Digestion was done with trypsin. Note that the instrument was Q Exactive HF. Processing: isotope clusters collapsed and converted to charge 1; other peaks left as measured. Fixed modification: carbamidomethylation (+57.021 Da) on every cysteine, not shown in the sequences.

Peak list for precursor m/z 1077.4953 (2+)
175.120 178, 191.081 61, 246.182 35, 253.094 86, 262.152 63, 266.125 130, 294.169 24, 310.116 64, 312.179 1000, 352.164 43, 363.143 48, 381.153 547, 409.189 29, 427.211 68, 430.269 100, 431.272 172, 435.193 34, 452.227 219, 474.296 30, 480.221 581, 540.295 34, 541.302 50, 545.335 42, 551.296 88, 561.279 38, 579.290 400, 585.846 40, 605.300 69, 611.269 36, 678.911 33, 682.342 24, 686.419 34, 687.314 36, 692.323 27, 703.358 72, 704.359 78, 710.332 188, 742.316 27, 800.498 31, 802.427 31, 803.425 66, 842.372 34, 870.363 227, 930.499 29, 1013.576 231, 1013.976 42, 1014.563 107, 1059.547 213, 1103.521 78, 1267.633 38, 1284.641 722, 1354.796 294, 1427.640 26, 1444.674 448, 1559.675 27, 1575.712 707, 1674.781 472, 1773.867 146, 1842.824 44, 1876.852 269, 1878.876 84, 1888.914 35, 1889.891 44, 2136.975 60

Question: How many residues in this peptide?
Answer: 18 residues long.

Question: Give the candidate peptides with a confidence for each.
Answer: AGHDVVMCPEQQVYLDHR
Assignment confidence: very strong, 99%

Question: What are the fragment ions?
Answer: y(1) at 175.120; int. HD at 253.094; b(3) at 266.125; y(2)-H2O at 294.169; int. GHD at 310.116; y(2) at 312.179; int. HDV at 352.164; b(4)-H2O at 363.143; b(4) at 381.153; y(3) at 427.211; a(5) at 452.227; b(5) at 480.221; y(4) at 540.295; a(6) at 551.296; b(6)-H2O at 561.279; b(6) at 579.290; a(7) at 682.342; b(7)-H2O at 692.323; y(5) at 703.358; b(7) at 710.332; y(6) at 802.427; a(8) at 842.372; b(8) at 870.363; y(10) at 1284.641; y(11)-NH3 at 1427.640; y(11) at 1444.674; y(12) at 1575.712; y(13) at 1674.781; y(14) at 1773.867; b(16) at 1842.824

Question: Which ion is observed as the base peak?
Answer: Assignment for m/z 312.179: y(2), i.e. the last 2 residues (HR), charge 1+.

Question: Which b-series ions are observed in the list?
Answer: b3, b4, b5, b6, b7, b8 and b16.

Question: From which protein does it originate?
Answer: beta-N-acetylhexosaminidase (exo I2, A0ABY3Z5X8), residues 409 to 426.